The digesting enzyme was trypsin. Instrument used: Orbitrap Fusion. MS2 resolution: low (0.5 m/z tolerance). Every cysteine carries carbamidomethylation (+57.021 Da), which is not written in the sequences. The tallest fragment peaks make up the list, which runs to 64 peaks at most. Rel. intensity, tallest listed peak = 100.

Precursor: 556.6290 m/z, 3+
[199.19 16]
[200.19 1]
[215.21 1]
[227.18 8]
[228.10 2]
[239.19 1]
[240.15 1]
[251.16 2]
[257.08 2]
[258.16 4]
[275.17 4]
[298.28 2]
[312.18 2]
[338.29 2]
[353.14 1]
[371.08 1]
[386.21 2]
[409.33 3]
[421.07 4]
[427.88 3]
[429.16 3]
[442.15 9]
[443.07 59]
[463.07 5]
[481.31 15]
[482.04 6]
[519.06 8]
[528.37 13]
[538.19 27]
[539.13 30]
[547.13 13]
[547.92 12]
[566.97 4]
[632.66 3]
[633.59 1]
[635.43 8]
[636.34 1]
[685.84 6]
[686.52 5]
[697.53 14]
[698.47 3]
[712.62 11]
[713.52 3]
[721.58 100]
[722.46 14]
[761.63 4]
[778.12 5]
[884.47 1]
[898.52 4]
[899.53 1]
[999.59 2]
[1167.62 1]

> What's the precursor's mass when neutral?
1666.865 Da. Working: subtract the proton mass 1.00728 from the m/z, then multiply by 3.

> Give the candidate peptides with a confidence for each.
LIATHTNLERDEQK (confidence 99%)

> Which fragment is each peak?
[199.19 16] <a2>
[200.19 1] <?>
[215.21 1] <?>
[227.18 8] <b2>
[228.10 2] <?>
[239.19 1] <?>
[240.15 1] <?>
[251.16 2] <?>
[257.08 2] <y2-18>
[258.16 4] <y2-17>
[275.17 4] <y2>
[298.28 2] <b3>
[312.18 2] <?>
[338.29 2] <y5^2>
[353.14 1] <?>
[371.08 1] <?>
[386.21 2] <y3-18>
[409.33 3] <?>
[421.07 4] <?>
[427.88 3] <?>
[429.16 3] <?>
[442.15 9] <?>
[443.07 59] <?>
[463.07 5] <?>
[481.31 15] <y12^3>
[482.04 6] <?>
[519.06 8] <?>
[528.37 13] <?>
[538.19 27] <?>
[539.13 30] <?>
[547.13 13] <?>
[547.92 12] <?>
[566.97 4] <?>
[632.66 3] <?>
[633.59 1] <?>
[635.43 8] <y10^2>
[636.34 1] <?>
[685.84 6] <y11^2>
[686.52 5] <?>
[697.53 14] <b12^2>
[698.47 3] <?>
[712.62 11] <y12-18^2>
[713.52 3] <?>
[721.58 100] <y12^2>
[722.46 14] <?>
[761.63 4] <b13^2>
[778.12 5] <y13^2>
[884.47 1] <?>
[898.52 4] <?>
[899.53 1] <?>
[999.59 2] <?>
[1167.62 1] <?>

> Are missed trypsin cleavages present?
1 found, after R10.

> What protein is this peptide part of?
Transcription regulatory protein SNF2 (SNF2, P22082), residues 633 to 646.